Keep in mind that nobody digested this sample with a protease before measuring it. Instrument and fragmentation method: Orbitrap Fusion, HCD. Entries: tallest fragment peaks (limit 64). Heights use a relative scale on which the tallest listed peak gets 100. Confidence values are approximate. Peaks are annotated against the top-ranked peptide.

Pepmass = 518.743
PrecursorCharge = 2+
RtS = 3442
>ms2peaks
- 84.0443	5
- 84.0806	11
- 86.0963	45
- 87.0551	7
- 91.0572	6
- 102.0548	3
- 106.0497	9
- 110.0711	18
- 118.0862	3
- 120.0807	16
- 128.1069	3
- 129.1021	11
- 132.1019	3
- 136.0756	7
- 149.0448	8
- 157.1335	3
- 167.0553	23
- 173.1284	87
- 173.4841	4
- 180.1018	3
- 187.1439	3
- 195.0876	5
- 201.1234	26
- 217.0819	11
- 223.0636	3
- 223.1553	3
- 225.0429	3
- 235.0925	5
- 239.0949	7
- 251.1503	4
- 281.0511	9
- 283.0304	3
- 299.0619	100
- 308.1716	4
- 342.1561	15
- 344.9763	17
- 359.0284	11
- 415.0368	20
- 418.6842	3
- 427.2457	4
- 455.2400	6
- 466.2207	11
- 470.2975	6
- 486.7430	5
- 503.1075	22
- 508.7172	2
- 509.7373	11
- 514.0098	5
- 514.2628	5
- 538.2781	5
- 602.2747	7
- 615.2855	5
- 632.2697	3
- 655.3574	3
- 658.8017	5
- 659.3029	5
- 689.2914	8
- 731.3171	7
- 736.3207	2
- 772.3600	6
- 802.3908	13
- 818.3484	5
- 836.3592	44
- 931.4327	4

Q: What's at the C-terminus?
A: That is serine (S).

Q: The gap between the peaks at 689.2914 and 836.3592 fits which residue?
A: Observed difference: 147.0678. Matching residue: phenylalanine (F). Residue mass: 147.0684.

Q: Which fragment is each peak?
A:
* 106.0497 = y1
* 235.0925 = y2
* 632.2697 = y5
* 689.2914 = y6
* 836.3592 = y7
* 418.6842 = y7²⁺
* 201.1234 = b2
* 655.3574 = b6
* 802.3908 = b7
* 931.4327 = b8
* 466.2207 = b8²⁺
* 217.0819 = y2-H2O
* 772.3600 = y7-CH4SO
* 818.3484 = y7-H2O
* 173.1284 = a2
* 486.7430 = precursor-CH4SO²⁺
* 509.7373 = precursor-H2O²⁺
* 195.0876 = int. GH
* 223.1553 = int. HL-CO
* 251.1503 = int. HL
* 308.1716 = int. GHL
* 342.1561 = int. FGH
* 455.2400 = int. LFGH
* 84.0443 = imm. E-H2O
* 86.0963 = imm. L/I
* 102.0548 = imm. E
* 110.0711 = imm. H
* 120.0807 = imm. F

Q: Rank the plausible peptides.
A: SLFGHLM[+15.9949]ES
Conf.: secure, 99%

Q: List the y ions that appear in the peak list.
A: y1, y2, y5, y6 and y7.

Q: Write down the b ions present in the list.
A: b2, b6, b7 and b8.

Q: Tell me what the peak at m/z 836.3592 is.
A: That peak, m/z 836.3592, is y7: the last 7 residues (FGHLMES), charge 1+.

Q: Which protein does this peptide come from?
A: Ubiquitin carboxyl-terminal hydrolase 24 (USP24, Q9UPU5), residues 1737 to 1745.